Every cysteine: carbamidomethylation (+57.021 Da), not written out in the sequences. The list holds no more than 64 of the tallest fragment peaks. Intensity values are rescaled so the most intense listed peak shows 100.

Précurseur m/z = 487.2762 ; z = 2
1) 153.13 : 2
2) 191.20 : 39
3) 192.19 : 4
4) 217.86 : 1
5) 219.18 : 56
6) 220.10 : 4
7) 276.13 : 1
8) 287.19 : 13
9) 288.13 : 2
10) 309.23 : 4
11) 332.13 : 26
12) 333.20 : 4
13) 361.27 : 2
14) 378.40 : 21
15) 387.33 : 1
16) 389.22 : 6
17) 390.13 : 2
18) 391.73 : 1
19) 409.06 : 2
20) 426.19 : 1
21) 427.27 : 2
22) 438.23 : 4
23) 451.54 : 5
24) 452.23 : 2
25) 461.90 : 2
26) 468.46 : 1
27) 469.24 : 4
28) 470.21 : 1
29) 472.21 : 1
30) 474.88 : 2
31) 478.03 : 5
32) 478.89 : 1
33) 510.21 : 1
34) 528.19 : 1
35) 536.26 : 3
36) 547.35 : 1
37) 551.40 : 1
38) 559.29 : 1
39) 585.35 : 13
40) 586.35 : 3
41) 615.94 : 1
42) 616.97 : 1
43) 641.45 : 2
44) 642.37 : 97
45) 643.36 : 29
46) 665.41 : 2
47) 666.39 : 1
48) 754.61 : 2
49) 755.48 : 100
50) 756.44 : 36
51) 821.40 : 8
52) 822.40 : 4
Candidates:
* AFIGFEGVK(+6.02), probability 99%
Modified residues: a heavy SILAC label on K9
Error: +0.3 ppm
Intensity explained: 86%
Protein: Desmoplakin (Dsp, E9Q557)
Protein positions: 2706-2714
Organism: Mus musculus
Residues whose order the peaks leave open: A1-F2, G7-V8
Assignments: y1+ (153.13), a2+ (191.20), b2+ (219.18), y3+ (309.23), b3+ (332.13), a4+ (361.27), y7++ (378.40), b4+ (389.22), b4+ isotope (390.13), y4+ (438.23), b5+ (536.26), y5+ (585.35), y5+ isotope (586.35), y6+ (642.37), y6+ isotope (643.36), b6+ (665.41), b6+ isotope (666.39), y7+ (755.48), y7+ isotope (756.44), b8+ (821.40), b8+ isotope (822.40)

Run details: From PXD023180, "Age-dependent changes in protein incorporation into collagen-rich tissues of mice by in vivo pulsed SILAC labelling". This sample is of Mus musculus origin. Experimental condition: treatment: pulsed SILAC heavy lysine diet. Enzyme: trypsin. Fragmentation method: CID. Fragments were measured at unit resolution, so match them within 0.5 m/z.